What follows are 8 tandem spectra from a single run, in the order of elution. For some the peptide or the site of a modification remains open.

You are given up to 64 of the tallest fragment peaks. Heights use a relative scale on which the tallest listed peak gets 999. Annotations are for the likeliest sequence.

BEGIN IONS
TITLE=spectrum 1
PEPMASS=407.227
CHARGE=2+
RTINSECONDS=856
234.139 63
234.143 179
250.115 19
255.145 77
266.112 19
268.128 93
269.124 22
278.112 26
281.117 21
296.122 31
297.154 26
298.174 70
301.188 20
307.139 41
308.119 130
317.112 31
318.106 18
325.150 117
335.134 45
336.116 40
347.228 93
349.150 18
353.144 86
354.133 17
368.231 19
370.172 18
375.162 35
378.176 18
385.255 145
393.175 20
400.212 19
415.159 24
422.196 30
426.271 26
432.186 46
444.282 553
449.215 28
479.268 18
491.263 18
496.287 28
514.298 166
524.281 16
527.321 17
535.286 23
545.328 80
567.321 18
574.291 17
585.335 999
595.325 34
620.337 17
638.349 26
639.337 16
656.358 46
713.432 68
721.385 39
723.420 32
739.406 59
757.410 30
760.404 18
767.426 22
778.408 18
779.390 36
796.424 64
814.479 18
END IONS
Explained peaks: 234.143 (y2) | 347.228 (y3) | 444.282 (y4) | 545.328 (y5) | 269.124 (b3) | 370.172 (b4) | 426.271 (y4-H2O) | 527.321 (y5-H2O) | 739.406 (y7-NH3) | 353.144 (b4-NH3) | 449.215 (b5-H2O) | 298.174 (internal PIS)
Plausible peptides:
* GQT(-h2o)TPISK | 75%
* GT(-h2o)QTPISK | 5%
Measured neutral mass: 812.439 Da

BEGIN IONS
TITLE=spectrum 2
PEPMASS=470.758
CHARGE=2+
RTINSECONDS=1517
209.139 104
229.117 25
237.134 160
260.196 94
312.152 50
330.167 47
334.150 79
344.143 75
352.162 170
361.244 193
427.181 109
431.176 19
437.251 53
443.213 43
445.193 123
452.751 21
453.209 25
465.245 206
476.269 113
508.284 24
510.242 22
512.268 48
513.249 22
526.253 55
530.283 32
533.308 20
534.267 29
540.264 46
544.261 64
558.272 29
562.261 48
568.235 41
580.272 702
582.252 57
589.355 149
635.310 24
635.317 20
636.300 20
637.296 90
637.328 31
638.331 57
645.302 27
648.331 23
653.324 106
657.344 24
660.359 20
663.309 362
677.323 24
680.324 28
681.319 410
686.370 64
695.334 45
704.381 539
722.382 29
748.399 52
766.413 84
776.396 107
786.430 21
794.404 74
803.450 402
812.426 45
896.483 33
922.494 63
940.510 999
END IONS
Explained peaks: 260.196 (y2) | 361.244 (y3) | 476.269 (y4) | 589.355 (y5) | 704.381 (y6) | 803.450 (y7) | 237.134 (b2) | 352.162 (b3) | 465.245 (b4) | 580.272 (b5) | 681.319 (b6) | 794.404 (b7) | 686.370 (y6-H2O) | 786.430 (y7-NH3) | 334.150 (b3-H2O) | 562.261 (b5-H2O) | 663.309 (b6-H2O) | 776.396 (b7-H2O) | 209.139 (a2) | 437.251 (a4) | 653.324 (a6) | 766.413 (a7) | 940.510 (prec) | 229.117 (internal DL) | 330.167 (internal LDT) | 344.143 (internal DLD) | 443.213 (internal VDLD) | 445.193 (internal DLDT)
Plausible peptides:
* HVDLDTLK | 99%
Modifications: none; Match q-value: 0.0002; From protein: TonB-dependent outer membrane channel HutA (hutA, A0A0H3CA06); Measured neutral mass: 939.501 Da

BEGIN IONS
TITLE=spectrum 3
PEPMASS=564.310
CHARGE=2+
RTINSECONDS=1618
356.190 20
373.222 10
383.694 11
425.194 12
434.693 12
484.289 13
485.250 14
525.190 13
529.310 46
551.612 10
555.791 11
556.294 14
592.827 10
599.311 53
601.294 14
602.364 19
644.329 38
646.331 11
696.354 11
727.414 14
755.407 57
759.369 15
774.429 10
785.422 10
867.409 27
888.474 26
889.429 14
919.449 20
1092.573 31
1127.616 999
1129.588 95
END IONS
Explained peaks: 373.222 (y3) | 529.310 (y5) | 644.329 (y6) | 759.369 (y7) | 484.289 (b4) | 599.311 (b5) | 755.407 (b7) | 356.190 (y3-NH3) | 727.414 (a7) | 555.791 (prec-NH3^2) | 1127.616 (prec) | 556.294 (prec-NH3^2 iso1)
Plausible peptides:
* VLRDDGVPTR | 85%
Modifications: none; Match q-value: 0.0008; From protein: DUF4139 domain-containing protein (CCNA_01090, A0A0H3C8L8); Measured neutral mass: 1126.605 Da

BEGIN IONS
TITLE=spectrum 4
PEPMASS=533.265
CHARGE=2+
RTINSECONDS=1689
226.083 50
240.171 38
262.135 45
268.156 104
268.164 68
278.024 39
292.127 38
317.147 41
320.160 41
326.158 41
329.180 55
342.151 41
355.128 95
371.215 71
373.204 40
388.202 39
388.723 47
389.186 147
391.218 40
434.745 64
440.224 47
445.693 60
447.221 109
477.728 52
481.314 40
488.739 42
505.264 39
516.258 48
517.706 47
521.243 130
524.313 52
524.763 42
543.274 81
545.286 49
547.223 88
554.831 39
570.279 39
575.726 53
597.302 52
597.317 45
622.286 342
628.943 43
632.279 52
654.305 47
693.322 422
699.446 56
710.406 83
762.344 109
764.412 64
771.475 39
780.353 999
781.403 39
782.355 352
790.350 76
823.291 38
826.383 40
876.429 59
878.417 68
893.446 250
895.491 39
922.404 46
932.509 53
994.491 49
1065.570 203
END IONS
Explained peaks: 521.243 (y4) | 622.286 (y5) | 693.322 (y6) | 780.353 (y7) | 893.446 (y8) | 447.221 (y8^2) | 994.491 (y9) | 373.204 (b4) | 545.286 (b6) | 388.202 (y3-H2O) | 389.186 (y3-NH3) | 762.344 (y7-H2O) | 876.429 (y8-NH3) | 488.739 (y9-H2O^2) | 268.164 (b3-H2O) | 524.763 (prec-NH3^2)
Plausible peptides:
* ATISATDQMK | 99%
Modifications: none; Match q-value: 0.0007; From protein: Acetylornithine aminotransferase 1 (argD1, Q9AAL3); Measured neutral mass: 1064.515 Da

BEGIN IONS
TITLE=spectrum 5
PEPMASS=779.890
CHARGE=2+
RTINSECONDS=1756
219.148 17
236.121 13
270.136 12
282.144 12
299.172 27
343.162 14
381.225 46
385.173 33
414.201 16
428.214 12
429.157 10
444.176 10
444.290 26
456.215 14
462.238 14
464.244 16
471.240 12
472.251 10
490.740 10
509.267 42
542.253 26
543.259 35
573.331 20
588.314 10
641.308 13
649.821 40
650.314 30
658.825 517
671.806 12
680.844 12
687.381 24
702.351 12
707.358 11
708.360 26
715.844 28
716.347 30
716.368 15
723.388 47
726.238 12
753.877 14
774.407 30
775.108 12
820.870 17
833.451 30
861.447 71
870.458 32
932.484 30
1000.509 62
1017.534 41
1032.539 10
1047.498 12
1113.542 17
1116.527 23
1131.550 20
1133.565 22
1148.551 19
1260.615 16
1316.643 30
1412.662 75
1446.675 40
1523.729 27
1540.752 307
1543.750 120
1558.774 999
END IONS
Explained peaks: 381.225 (y3) | 723.388 (y6) | 870.458 (y7) | 1017.534 (y8) | 509.267 (y8^2) | 1260.615 (y10) | 299.172 (b3) | 542.253 (b5) | 1412.662 (b12) | 1000.509 (y8-NH3) | 707.358 (y12-NH3^2) | 282.144 (b3-NH3) | 1558.774 (prec)
Plausible peptides:
* QAVQDFFGREPHK | 85%
Modifications: none; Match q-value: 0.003; From protein: Chaperone protein DnaK (dnaK, P20442); Measured neutral mass: 1557.765 Da

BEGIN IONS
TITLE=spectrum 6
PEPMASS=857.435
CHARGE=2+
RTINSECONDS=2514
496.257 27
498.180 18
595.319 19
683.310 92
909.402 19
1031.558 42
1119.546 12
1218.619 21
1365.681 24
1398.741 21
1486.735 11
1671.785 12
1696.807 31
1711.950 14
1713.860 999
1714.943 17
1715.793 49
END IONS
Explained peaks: 496.257 (y4) | 595.319 (y5) | 1031.558 (y9) | 683.310 (b6) | 909.402 (b8) | 1119.546 (b10) | 1218.619 (b11) | 1365.681 (b12) | 1713.860 (prec)
Plausible peptides:
* AERPNDPEPLVFMAK | 90%
Modifications: none; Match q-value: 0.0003; From protein: Cytochrome c-type biogenesis protein ccmI (CCNA_02850, A0A0H3CBP2); Measured neutral mass: 1712.855 Da

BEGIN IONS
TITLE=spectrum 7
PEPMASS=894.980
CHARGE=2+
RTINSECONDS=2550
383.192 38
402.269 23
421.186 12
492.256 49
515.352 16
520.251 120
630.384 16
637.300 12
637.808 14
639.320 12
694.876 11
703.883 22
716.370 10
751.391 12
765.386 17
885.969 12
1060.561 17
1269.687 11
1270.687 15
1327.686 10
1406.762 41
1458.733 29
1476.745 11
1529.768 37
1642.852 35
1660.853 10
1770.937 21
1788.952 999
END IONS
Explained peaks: 402.269 (y4) | 515.352 (y5) | 630.384 (y6) | 1269.687 (y12) | 1406.762 (y13) | 703.883 (y13^2) | 383.192 (b4) | 520.251 (b5) | 637.808 (b12^2) | 1458.733 (b14) | 1529.768 (b15) | 765.386 (b15^2) | 1642.852 (b16) | 694.876 (y13-H2O^2) | 492.256 (a5) | 885.969 (prec-H2O^2) | 1788.952 (prec) | 1270.687 (y12 iso1)
Plausible peptides:
* PAVDHPLADDKDIAALK | 99%
Modifications: none; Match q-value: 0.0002; From protein: Catalase-peroxidase (katG, O31066); Measured neutral mass: 1787.945 Da

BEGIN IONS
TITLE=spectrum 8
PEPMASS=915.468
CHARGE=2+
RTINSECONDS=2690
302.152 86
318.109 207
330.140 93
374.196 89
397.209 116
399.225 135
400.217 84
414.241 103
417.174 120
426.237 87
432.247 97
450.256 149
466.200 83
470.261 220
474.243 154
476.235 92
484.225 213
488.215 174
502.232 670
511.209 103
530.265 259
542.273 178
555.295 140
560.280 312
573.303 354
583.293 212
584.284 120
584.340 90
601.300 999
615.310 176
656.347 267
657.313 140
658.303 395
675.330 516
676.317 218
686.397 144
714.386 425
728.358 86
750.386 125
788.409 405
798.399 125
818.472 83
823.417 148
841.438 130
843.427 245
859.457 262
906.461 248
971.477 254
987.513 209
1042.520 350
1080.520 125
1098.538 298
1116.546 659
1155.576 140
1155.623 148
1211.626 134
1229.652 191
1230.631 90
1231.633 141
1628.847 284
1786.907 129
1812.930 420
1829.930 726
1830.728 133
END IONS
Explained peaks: 450.256 (y4) | 675.330 (y6) | 788.409 (y7) | 859.457 (y8) | 987.513 (y9) | 1116.546 (y10) | 1229.652 (y11) | 615.310 (y11^2) | 823.417 (y15^2) | 502.232 (b5) | 601.300 (b6) | 714.386 (b7) | 843.427 (b8) | 971.477 (b9) | 1042.520 (b10) | 1155.623 (b11) | 432.247 (y4-H2O) | 657.313 (y6-H2O) | 658.303 (y6-NH3) | 841.438 (y8-H2O) | 1098.538 (y10-H2O) | 1211.626 (y11-H2O) | 656.347 (y12-NH3^2) | 484.225 (b5-H2O) | 583.293 (b6-H2O) | 573.303 (a6) | 906.461 (prec-H2O^2) | 1829.930 (prec) | 302.152 (internal LMG) | 318.109 (internal MGE) | 399.225 (internal GEVI) | 470.261 (internal VIEQ)
Plausible peptides:
* ALMGEVIEQALNE(-h2o)TTTK | 30%
* ALMGEVIEQALNETT(-h2o)TK | 15%
* ALMGEVIEQALNETTT(-h2o)K | 15%
* ALMGEVIEQALNET(-h2o)TTK | 15%
From protein: Trigger factor (tig, B8GX17); Measured neutral mass: 1828.921 Da

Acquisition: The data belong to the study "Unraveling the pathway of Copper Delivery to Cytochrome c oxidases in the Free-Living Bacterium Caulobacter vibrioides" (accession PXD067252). The material is from Caulobacter vibrioides NA1000. Sample conditions: strain: NA1000; material: whole cells. The peptides result from digestion with trypsin. Measurements were performed with timsTOF Pro as the instrument.